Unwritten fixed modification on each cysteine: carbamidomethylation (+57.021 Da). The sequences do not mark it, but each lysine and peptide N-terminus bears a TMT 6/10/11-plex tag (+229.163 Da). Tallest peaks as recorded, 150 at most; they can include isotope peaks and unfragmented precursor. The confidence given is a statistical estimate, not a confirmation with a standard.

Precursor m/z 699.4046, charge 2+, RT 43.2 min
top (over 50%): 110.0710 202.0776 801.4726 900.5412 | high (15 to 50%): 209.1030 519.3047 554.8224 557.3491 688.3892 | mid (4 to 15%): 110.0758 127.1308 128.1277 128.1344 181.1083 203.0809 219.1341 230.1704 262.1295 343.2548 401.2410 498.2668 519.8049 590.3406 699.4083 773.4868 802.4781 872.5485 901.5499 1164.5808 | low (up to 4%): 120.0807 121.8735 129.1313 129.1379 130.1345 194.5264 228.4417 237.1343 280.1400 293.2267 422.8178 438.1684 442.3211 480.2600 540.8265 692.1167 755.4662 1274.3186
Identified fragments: 219.1341: y2, 498.2668: y5, 343.2548: b1, 442.3211: b2, 557.3491: b3, 688.3892: b4, 801.4726: b5, 900.5412: b6, 519.3047: b7++, 554.8224: b8++, 590.3406: b9++, 480.2600: y5-H2O, 872.5485: a6, 699.4083: precursor++, 181.1083: int. HA-CO, 209.1030: int. HA, 237.1343: int. VH, 280.1400: int. HAA, 110.0710: imm H, 230.1704: intact tag, 127.1308: tag reporter, 128.1277: tag reporter, 128.1344: tag reporter, 129.1313: tag reporter, 129.1379: tag reporter, 130.1345: tag reporter, 519.8049: b7++ 13C, 802.4781: b5 13C, 901.5499: b6 13C
Putative peptide: LVDMLVHAASL
Estimated probability: 99%
Chemical formula: C60[13C]4H109N14[15N]O17S; Calculated mass: 1396.7951 Da; Explained intensity: 76%; Bond coverage: 9 of 10; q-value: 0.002; Stretches of unproven order: S10-L11

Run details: Sample: Chryseobacterium sp. P567. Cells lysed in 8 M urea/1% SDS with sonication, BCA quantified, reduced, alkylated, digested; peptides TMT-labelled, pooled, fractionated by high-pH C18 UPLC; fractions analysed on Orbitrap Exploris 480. Recorded for this sample: strain: WX1; material: cells; time: 24 h; medium: doxycycline degradation medium. For digestion, trypsin was used. Acquisition details: instrument Orbitrap Exploris 480, fragmentation HCD.